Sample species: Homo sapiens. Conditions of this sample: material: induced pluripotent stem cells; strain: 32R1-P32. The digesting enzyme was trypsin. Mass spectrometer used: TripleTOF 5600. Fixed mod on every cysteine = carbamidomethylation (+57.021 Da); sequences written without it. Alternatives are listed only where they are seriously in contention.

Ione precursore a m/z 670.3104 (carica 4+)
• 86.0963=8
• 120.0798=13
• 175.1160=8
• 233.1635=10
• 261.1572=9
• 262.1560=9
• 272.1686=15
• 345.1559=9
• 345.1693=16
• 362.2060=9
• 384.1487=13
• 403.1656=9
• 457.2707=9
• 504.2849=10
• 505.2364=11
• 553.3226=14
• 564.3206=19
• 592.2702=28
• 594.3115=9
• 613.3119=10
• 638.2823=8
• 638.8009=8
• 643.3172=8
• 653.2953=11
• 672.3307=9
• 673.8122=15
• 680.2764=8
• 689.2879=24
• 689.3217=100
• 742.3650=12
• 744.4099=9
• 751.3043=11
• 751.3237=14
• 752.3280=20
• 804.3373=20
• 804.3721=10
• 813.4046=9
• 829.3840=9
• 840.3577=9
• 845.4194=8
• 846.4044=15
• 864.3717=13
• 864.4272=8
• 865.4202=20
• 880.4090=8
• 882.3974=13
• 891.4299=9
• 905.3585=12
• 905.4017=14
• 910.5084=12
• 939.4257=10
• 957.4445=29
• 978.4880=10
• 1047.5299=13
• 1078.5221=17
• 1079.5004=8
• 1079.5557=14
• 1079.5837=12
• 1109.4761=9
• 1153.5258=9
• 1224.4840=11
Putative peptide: VGETFHASQPSLTVDGFTDPSNSER
Confidence: 90%
Chemical formula: C114H172N32O43 | Mass error: -4.9 ppm | Intensity explained: 37% | Precursor neutral mass: 2677.212 Da | Stretches of unproven order: V1-A7, P10-D15, G16-F17, N22-E24
Fragment matches:
- 86.0963: immonium L/I
- 120.0798: immonium F
- 175.1160: y1
- 345.1693: y6++
- 505.2364: y4
- 592.2702: y5
- 653.2953: b6-H2O
- 689.3217: y6
- 742.3650: b7
- 804.3373: y7
- 804.3721: y15-NH3++
- 829.3840: b8
- 905.4017: y8
- 939.4257: b9-H2O
- 957.4445: b9
- 1109.4761: y10